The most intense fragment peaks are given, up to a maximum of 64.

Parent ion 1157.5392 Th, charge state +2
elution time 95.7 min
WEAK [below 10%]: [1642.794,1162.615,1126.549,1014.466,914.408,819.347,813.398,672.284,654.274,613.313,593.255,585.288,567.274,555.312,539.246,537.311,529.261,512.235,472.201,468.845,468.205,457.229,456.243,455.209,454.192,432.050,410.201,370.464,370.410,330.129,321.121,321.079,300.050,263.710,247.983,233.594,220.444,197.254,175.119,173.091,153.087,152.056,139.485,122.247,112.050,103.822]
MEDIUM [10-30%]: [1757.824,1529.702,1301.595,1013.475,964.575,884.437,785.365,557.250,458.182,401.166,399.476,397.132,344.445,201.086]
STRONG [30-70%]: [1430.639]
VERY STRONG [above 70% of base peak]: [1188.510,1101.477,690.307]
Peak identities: 175.119 (y1+); 397.132 (y2+); 593.255 (y4+); 690.307 (y5+); 819.347 (y6+); 1101.477 (y9+); 1188.510 (y10+); 1301.595 (y11+); 1430.639 (y12+); 1529.702 (y13+); 1642.794 (y14+); 1757.824 (y15+); 201.086 (b2+); 330.129 (b3+); 401.166 (b4+); 458.182 (b5+); 557.250 (b6+); 672.284 (b7+); 785.365 (b8+); 884.437 (b9+); 1013.475 (b10+); 1126.549 (b11+); 539.246 (b6-H2O+); 654.274 (b7-H2O+); 173.091 (a2+); 529.261 (a6+); 457.229 (int DLVE)
Call: AEEAGVDLVEISPNAEPPVC[Cysteinyl]R, probability 0.90
Monoisotopic mass: 2313.0617 Da
Precursor mass error: +0.9 ppm
Share of listed intensity explained: 68%
Cleavages seen: 16 of 20
Order not shown by the fragments: A1-E2, P13-A15, P18-V19

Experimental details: Recorded for this sample: material: cell-free expression reaction (PURE system); time: 16 h at 37 °C; extract: tryptic digest. Proteolysis was carried out with trypsin. MS used: Q Exactive.